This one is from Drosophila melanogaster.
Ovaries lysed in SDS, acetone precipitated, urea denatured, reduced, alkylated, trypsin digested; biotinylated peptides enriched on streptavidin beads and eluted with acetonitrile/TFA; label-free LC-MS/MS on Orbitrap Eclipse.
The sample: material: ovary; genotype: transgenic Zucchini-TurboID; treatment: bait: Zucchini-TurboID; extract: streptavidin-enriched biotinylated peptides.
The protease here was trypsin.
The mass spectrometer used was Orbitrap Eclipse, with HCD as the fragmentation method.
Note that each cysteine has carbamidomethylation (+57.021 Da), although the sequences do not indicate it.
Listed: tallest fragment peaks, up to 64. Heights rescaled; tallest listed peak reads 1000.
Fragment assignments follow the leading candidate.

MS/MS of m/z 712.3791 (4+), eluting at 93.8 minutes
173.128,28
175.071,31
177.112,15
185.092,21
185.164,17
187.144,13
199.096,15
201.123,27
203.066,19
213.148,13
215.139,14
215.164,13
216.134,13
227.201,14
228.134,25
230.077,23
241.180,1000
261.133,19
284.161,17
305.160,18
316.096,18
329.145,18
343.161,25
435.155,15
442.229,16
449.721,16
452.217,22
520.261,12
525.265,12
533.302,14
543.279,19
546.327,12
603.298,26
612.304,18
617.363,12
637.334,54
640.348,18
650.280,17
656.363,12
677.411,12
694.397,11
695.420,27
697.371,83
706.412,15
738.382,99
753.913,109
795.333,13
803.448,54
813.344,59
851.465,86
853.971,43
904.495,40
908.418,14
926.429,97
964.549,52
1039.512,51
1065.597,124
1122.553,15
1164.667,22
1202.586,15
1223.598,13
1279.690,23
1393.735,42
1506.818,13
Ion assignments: 173.128: TV-28 internal, 175.071: a2, 187.144: LT-28 internal, 201.123: TV internal, 203.066: b2, 215.139: LT internal, 216.134: y2-18, 228.134: IN internal, 230.077: ND internal, 316.096: b3-18, 329.145: NDV internal, 343.161: IND internal, 435.155: b4, 442.229: VIND internal, 452.217: y4, 520.261: b9^2, 533.302: y10^2, 612.304: b11-18^2, 637.334: y6, 640.348: y12^2, 650.280: b6, 697.371: y13^2, 738.382: y7, 753.913: y14^2, 795.333: b7-18, 803.448: y15^2, 813.344: b7, 851.465: y8, 853.971: y16^2, 904.495: y17^2, 908.418: b8-18, 926.429: b8, 964.549: y9, 1039.512: b9, 1065.597: y10, 1122.553: b10-18, 1164.667: y11, 1223.598: b11-18, 1279.690: y12, 1393.735: y13, 1506.818: y14
Peptide call: DSMTSKYLLTTVINDVTLLTGKMSSK
ID confidence: 0.99
Mods: none | Calculated monoisotopic mass: 2845.4817 Da | Precursor error: +2.0 ppm | Backbone bonds with an ion: 18 of 25 | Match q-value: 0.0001 | From protein: Nuclear pore complex protein Nup205 (Nup205, Q8IQV9) | Residues: 1883-1908 | Organism: Drosophila melanogaster